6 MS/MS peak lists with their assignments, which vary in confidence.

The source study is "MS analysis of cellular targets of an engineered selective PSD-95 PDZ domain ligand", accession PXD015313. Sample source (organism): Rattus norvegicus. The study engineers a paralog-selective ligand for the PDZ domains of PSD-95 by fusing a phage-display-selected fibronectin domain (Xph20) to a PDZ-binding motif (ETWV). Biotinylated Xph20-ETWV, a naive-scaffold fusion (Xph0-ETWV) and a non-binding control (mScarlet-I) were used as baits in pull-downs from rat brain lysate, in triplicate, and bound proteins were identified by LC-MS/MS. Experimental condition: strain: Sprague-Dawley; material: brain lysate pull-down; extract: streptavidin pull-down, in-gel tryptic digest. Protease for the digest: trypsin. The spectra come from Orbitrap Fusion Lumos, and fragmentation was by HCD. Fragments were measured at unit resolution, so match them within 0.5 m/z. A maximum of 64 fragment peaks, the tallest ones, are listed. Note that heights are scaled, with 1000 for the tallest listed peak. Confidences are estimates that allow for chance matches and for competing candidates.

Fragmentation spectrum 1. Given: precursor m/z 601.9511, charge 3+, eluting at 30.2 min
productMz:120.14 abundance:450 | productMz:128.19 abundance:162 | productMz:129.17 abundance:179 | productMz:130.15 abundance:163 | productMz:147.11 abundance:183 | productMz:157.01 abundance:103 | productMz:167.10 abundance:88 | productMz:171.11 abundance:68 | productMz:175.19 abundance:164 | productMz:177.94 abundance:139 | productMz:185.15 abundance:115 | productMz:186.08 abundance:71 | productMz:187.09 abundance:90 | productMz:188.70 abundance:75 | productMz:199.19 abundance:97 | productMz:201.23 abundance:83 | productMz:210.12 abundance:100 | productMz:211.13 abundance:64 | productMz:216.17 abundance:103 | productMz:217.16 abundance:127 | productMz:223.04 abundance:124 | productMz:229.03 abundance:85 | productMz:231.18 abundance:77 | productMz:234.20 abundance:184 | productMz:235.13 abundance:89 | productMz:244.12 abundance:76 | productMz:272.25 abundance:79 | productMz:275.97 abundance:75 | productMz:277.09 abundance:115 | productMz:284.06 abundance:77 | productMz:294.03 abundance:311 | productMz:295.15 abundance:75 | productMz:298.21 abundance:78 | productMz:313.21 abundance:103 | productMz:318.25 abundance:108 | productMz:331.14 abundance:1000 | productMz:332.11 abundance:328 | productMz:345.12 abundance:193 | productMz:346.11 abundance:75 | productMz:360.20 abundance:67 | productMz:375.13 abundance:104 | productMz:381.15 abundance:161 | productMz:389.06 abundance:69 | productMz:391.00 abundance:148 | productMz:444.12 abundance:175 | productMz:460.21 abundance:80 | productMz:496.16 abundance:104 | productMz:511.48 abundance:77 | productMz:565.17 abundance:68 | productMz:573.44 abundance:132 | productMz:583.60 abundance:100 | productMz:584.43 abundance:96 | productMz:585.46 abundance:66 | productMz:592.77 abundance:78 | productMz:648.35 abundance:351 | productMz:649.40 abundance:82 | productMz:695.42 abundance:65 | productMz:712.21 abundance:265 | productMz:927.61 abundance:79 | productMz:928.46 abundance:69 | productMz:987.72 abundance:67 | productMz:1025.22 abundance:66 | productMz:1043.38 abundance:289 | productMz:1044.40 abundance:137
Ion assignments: y1 147.11, y2 234.20, y3 331.14, y4 444.12, y6 648.35, b1 157.01, b2 294.03, b3 381.15, b4 496.16, b6 712.21, b9 1043.38, y2-H2O 216.17, y3-H2O 313.21, b5-H2O 565.17, immonium F 120.14, y6 M+1 649.40, b9 M+1 1044.40
Top candidate: [Carbamidomethyl]-VHSDSETDDIGFIPSK - low or VH[Carbamidomethyl]SDSETDDIGFIPSK - very low
The doubt is over which residue is modified.

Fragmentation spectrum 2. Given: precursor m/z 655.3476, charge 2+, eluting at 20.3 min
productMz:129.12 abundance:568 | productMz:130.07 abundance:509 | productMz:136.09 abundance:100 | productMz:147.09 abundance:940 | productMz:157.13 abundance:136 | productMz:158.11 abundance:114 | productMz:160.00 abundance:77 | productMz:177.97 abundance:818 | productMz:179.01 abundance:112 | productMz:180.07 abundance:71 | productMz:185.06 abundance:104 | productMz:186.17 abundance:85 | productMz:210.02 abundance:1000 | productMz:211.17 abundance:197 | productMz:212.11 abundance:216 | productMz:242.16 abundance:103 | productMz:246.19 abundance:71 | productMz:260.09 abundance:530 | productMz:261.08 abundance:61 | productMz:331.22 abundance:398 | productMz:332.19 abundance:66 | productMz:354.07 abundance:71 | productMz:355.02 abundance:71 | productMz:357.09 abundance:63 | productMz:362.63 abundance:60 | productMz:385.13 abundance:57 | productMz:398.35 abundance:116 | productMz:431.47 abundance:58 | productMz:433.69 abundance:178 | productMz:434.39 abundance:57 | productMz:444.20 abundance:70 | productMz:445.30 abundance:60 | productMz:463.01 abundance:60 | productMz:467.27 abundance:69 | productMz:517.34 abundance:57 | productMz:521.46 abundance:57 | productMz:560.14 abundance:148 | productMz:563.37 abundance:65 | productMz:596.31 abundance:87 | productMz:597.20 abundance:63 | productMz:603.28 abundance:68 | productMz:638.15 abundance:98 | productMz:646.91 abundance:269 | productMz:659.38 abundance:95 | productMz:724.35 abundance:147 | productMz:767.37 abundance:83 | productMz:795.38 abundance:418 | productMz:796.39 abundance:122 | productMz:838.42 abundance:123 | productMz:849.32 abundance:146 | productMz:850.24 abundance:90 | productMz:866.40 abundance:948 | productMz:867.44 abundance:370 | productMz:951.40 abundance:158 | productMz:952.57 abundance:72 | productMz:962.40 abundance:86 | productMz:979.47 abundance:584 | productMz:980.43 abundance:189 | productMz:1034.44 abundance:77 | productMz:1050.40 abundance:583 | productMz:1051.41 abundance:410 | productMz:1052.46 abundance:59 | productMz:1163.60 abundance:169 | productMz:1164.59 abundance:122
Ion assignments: y1 147.09, y2 260.09, y3 331.22, y4 444.20, b4 467.27, b5 596.31, b6 724.35, b6^2 362.63, b7 795.38, b7^2 398.35, b8 866.40, b8^2 433.69, b9 979.47, b10 1050.40, b11 1163.60, y1-H2O 129.12, y2-H2O 242.16, b8-NH3 849.32, b9-NH3 962.40, a7 767.37, a8 838.42, b7 M+1 796.39, b8-NH3 M+1 850.24, b8 M+1 867.44, b9 M+1 980.43, b10 M+1 1051.41, b11 M+1 1164.59
Top candidate: NASH[Carbamidomethyl]EQAAIALK - low

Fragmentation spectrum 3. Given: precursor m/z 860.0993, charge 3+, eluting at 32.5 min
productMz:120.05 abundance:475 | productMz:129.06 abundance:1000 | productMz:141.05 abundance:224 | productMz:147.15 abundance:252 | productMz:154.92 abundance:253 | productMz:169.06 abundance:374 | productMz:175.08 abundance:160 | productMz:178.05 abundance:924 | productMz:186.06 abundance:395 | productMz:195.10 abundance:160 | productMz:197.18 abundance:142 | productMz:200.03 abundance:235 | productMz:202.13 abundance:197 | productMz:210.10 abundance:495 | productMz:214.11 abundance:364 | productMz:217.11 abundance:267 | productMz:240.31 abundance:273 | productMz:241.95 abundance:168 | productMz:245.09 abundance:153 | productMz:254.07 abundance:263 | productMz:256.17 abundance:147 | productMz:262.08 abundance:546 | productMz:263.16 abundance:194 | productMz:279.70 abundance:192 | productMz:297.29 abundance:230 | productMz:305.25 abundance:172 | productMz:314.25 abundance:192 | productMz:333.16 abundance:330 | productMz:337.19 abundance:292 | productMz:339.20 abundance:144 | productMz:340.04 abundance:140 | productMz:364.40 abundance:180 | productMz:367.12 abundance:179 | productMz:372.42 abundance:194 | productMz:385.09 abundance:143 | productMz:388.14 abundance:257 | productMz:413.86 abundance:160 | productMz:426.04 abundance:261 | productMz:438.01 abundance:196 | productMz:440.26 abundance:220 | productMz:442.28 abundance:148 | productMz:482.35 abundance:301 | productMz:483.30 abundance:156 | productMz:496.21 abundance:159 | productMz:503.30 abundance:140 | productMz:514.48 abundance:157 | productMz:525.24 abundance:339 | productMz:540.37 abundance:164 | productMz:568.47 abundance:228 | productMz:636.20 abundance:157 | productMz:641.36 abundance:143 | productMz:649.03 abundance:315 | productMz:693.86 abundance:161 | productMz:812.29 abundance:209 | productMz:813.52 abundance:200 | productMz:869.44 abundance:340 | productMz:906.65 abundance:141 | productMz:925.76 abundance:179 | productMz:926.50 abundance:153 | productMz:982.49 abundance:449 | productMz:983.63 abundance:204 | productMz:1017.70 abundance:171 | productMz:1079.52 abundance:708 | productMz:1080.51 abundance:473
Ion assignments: y1 147.15, y3 305.25, y5 525.24, y8 812.29, y10 982.49, y11 1079.52, b2 262.08, b3 333.16, b5^2 279.70, b13^2 693.86, y1-H2O 129.06, b2-NH3 245.09, immonium F 120.05, y10 M+1 983.63, y11 M+1 1080.51
Top candidate: FNAKPGVIDSK[Carbamidomethyl]GDIPGLGDDGYGTK - very low or FNAK[Carbamidomethyl]PGVIDSKGDIPGLGDDGYGTK - very low or FNAKPGVID[Carbamidomethyl]SKGDIPGLGDDGYGTK - very low or FNAKPGVIDSKGD[Carbamidomethyl]IPGLGDDGYGTK - very low
The doubt is over which residue is modified.

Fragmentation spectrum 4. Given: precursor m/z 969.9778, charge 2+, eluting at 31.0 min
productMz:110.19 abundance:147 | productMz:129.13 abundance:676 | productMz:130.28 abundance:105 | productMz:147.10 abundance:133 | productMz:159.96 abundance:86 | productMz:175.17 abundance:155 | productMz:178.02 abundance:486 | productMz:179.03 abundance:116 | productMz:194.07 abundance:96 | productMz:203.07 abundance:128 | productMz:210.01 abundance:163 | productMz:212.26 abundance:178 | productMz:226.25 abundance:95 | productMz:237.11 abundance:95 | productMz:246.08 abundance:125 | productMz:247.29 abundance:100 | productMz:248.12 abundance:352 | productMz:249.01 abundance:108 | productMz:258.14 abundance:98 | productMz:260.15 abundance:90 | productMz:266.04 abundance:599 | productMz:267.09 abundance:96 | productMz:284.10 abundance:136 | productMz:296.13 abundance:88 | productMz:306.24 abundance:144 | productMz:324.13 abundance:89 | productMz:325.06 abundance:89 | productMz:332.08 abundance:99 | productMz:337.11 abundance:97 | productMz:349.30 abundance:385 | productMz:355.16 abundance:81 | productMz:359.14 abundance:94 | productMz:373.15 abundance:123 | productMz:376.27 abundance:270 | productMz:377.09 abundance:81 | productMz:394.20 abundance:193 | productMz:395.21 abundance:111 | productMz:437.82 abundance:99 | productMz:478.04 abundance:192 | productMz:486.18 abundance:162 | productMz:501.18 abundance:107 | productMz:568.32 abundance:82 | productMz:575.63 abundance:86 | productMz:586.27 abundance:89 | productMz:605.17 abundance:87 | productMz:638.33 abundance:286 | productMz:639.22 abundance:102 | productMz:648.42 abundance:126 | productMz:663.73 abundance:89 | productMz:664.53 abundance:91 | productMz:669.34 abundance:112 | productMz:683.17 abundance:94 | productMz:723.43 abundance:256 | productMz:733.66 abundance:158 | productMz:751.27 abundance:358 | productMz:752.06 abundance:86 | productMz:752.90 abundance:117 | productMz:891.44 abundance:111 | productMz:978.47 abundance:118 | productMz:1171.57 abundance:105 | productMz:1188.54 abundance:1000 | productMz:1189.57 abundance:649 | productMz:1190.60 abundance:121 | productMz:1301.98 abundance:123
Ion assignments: y1 175.17, y2 349.30, y3 478.04, y5 648.42, y7 891.44, y8 978.47, y10 1188.54, b2 266.04, b3 394.20, b5 638.33, b6 751.27, y2-NH3 332.08, y10-NH3 1171.57, b2-H2O 248.12, b3-H2O 376.27, a6 723.43, b5 M+1 639.22, y10 M+1 1189.57
Top candidate: HKQEDIPISGWAVEC[Propionamide]R - moderate

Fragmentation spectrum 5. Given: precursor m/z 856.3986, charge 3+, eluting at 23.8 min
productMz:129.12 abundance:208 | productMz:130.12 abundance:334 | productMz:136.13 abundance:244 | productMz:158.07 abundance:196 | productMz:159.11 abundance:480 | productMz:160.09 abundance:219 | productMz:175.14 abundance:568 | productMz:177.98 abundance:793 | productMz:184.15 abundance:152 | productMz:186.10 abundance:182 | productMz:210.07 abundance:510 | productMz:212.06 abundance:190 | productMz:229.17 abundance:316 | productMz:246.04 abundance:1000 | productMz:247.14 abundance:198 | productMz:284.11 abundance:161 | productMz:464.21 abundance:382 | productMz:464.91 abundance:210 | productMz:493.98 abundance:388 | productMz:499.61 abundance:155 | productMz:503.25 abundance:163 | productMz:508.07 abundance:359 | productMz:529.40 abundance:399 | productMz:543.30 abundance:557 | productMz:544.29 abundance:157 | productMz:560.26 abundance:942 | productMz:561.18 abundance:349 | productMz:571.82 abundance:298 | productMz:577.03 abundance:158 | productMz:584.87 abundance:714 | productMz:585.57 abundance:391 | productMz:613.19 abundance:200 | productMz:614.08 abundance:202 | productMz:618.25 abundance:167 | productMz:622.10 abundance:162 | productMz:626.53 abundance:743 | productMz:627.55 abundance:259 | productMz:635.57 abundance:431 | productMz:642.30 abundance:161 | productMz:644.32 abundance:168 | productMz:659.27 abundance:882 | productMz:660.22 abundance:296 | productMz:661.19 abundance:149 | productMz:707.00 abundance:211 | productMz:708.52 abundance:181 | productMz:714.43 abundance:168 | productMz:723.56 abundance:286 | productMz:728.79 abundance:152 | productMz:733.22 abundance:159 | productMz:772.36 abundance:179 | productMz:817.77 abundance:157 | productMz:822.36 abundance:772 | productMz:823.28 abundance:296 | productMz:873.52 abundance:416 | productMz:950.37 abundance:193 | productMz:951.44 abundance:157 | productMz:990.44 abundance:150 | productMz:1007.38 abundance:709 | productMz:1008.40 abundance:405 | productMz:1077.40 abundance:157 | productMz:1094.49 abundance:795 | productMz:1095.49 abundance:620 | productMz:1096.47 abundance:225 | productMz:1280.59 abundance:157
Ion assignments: y1 175.14, y2 246.04, y5 503.25, y6 560.26, y7 659.27, y8 822.36, y9 950.37, y10 1007.38, y11 1094.49, y12 1280.59, b6 733.22, b7^2 464.21, b9^2 543.30, b15^2 873.52, y1-NH3 158.07, y7-NH3 642.30, y10-NH3 990.44, b2-NH3 212.06, b11^2 or b5-H2O 644.32, b12-NH3^2 or b12-H2O^2 728.79, immonium Y 136.13, immonium W 159.11, y6 M+1 561.18, y7 M+1 660.22, y8 M+1 823.28, y10 M+1 1008.40, y11 M+1 1095.49
Top candidate: NNYRNAH[Carbamidomethyl]SATTWSGQYVGGAEAR - moderate

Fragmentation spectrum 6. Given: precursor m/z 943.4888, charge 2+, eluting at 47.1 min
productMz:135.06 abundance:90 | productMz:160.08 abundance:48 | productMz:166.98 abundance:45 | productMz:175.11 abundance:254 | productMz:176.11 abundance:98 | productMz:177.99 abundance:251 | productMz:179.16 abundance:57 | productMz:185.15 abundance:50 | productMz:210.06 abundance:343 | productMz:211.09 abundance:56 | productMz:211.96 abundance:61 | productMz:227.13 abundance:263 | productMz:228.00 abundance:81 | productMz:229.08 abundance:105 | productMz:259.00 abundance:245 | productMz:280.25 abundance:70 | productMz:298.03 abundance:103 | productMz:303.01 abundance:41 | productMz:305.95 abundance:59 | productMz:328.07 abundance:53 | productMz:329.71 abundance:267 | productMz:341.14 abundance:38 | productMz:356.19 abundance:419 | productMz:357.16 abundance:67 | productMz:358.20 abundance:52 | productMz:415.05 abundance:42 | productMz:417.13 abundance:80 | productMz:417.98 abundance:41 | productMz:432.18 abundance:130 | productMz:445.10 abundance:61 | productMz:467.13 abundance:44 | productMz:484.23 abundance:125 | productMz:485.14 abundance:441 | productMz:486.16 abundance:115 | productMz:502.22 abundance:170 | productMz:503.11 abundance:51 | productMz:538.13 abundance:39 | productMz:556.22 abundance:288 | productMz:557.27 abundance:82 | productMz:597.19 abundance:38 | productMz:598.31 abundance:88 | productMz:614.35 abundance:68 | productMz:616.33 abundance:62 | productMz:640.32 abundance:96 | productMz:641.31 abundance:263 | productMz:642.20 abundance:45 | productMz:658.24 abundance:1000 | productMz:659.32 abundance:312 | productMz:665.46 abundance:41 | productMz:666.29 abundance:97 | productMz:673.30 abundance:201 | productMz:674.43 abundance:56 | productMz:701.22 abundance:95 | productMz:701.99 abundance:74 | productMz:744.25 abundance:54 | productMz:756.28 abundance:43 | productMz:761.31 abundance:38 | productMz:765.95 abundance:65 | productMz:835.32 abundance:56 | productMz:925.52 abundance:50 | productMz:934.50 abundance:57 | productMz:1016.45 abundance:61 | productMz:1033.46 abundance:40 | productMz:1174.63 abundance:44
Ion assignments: y1 175.11, y3 432.18, y5 658.24, y8 1033.46, y11^2 666.29, y12^2 701.22, y13^2 765.95, b2 227.13, b3 356.19, b4 485.14, b5 556.22, y5-H2O 640.32, y5-NH3 641.31, y6-NH3 756.28, y8-NH3 1016.45, b4-H2O 467.13, b5-H2O 538.13, b8-H2O 835.32, a3 328.07, precursor-H2O^2 934.50, b3 M+1 357.16, b4 M+1 486.16, b5 M+1 557.27, y5-NH3 M+1 642.20, y5 M+1 659.32
Top candidate: [Formyl]-VVEEAPSIFLDPETRR - high
Modifications: formylation on the N-terminus
Calculated mass: 1884.9581 Da
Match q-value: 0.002
Protein's organism: Rattus norvegicus
Order not shown by the fragments: V1-V2, P6-I8, F9-D11, P12-E13, T14-R15